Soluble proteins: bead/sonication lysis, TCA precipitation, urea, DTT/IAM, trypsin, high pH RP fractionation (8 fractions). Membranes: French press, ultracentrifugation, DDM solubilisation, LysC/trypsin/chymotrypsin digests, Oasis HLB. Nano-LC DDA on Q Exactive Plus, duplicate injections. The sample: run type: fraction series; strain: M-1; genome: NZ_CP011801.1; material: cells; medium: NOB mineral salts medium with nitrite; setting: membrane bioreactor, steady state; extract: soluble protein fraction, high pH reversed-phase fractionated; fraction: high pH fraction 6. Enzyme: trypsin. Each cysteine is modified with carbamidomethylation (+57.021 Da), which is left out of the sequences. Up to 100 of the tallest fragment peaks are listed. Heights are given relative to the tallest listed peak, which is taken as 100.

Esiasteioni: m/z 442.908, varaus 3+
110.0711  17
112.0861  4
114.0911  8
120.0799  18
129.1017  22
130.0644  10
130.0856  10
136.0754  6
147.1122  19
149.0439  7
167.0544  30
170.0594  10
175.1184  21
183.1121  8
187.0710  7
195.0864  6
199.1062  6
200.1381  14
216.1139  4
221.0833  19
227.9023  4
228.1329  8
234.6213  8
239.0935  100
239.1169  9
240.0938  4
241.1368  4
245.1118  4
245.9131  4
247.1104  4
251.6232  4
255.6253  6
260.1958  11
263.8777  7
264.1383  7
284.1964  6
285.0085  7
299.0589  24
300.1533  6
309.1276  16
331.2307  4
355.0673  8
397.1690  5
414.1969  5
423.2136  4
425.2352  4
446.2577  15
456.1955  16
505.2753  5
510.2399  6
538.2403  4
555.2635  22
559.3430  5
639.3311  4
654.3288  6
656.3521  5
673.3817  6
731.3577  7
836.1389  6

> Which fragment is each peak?
147.1122	y1 +K
260.1958	y2 +L
331.2307	y3 +A
446.2577	y4 +D
559.3430	y5 +L
673.3817	y6 +N
309.1276	b3 +NGH
456.1955	b4 +F
555.2635	b5 +V
654.3288	b6 +V
129.1017	y1-H2O
130.0856	y1-NH3
656.3521	y6-NH3
538.2403	b5-NH3
300.1533	internal LDA
414.1969	internal NLDA
110.0711	immonium H
120.0799	immonium F

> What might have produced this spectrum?
NGHFVVNLDALK - 0.99

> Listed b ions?
b3, b4, b5 and b6.